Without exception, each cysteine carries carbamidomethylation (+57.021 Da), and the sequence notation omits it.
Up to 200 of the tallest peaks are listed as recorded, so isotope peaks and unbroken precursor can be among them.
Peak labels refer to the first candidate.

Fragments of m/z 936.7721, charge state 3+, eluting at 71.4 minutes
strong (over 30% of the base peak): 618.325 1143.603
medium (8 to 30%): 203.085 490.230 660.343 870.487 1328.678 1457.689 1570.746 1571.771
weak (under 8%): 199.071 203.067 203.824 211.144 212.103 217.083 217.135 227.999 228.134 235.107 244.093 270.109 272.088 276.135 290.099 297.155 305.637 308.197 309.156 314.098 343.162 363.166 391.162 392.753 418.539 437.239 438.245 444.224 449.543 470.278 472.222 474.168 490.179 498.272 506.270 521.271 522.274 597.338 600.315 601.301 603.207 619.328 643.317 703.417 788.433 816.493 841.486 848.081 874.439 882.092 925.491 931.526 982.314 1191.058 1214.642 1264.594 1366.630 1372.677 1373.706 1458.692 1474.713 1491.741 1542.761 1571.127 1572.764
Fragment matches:
y4	521.27
y5 +P	618.33
y7 +GI	788.43
y8 +H	925.49
b2 +AM	203.09
y5-17	601.30
b5-18	474.17
b6-18	603.21
SDS-18 internal	272.09
SDS internal	290.10
PPL internal	308.20
PPN internal	309.16
EPPL internal	437.24
PPNY internal	472.22
EPPL internal isotope	438.25
y4 isotope	522.27
y5 isotope	619.33
Likeliest peptide: AMSDSEPPLETMFGNIYHGIPPNYK, 90%
Mods: none
Formula: C126H186N30O39S2
Monoisotopic mass: 2807.2935 Da
Bond coverage: 5 of 24
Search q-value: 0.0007

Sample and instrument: The biological source of the sample is Schistosoma mansoni. Recorded for this sample: material: esophageal fragment; time: adult, 45 days after mouse infection. Protein cleavage by trypsin.